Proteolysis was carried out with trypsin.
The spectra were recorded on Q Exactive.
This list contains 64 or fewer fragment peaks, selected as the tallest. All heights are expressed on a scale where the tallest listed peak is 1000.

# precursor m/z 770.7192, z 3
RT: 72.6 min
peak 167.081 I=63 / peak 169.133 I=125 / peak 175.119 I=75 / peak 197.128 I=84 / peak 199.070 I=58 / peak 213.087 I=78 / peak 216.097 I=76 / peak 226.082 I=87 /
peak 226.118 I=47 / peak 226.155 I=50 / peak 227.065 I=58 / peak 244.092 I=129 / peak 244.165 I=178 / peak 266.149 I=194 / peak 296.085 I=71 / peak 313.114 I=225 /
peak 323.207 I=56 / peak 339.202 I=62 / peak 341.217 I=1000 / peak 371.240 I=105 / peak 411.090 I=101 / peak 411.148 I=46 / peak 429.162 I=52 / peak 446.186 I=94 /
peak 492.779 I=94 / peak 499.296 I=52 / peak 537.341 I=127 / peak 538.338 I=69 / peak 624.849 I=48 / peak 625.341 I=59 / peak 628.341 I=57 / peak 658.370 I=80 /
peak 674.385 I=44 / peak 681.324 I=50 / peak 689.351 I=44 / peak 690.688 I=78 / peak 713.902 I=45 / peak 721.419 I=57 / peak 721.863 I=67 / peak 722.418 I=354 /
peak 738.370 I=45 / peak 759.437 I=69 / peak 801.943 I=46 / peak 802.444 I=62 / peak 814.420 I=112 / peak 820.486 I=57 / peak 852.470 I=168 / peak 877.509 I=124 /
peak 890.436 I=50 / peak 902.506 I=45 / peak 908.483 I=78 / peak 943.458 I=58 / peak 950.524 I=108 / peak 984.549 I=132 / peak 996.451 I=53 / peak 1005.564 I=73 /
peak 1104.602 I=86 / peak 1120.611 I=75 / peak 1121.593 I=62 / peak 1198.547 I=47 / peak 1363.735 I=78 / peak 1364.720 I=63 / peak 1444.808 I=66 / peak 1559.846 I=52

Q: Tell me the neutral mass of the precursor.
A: Evaluating 3 × (m/z − 1.00728) gives 2309.136 Da.

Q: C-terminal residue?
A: K, that is, lysine.

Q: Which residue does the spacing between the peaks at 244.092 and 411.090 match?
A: They sit 166.998 apart, and that matches serine (S) with phosphorylation (residue mass 166.998).

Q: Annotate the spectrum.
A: 244.17 [y2 +PK]; 341.22 [y3 +P]; 537.34 [y5 +PV]; 820.49 [y8 +PSV]; 877.51 [y9 +G]; 1005.56 [y10 +Q]; 624.85 [y12++ +KD]; 674.39 [y13++ +V]; 1444.81 [y14 +P]; 801.94 [y16++ +SA]; 852.47 [y17++ +T]; 950.52 [y19++ +PV]; 244.09 [b2 +NE]; 411.09 [b3 +S[Phospho]]; 226.16 [y2-H2O]; 323.21 [y3-H2O]; 713.90 [y14-H2O++]; 226.08 [b2-H2O]; 227.07 [b2-NH3]; 313.11 [b3-H3PO4]; 216.10 [a2]; 169.13 [int. PV-CO]; 197.13 [int. PV]; 802.44 [y16++ isotope]

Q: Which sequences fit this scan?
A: NES[Phospho]PVTSAPVKDQGPSVPVPPK
Confidence: secure, 99%
Competing matches: none in contention

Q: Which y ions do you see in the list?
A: y2, y3, y5, y8, y9, y10, y12, y13, y14, y16, y17 and y19.

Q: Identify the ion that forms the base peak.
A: That peak, m/z 341.217, is y3: the last 3 residues (PPK), charge 1+.

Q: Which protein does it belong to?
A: Microtubule associated protein 6 (MAP6, A0A5F8AFI8, Macaca mulatta), residues 518 to 539; it is shared, with other genes numbering 1.

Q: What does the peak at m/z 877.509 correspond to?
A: Peak at m/z 877.509, assigned y9: the last 9 residues (GPSVPVPPK), charge 1+.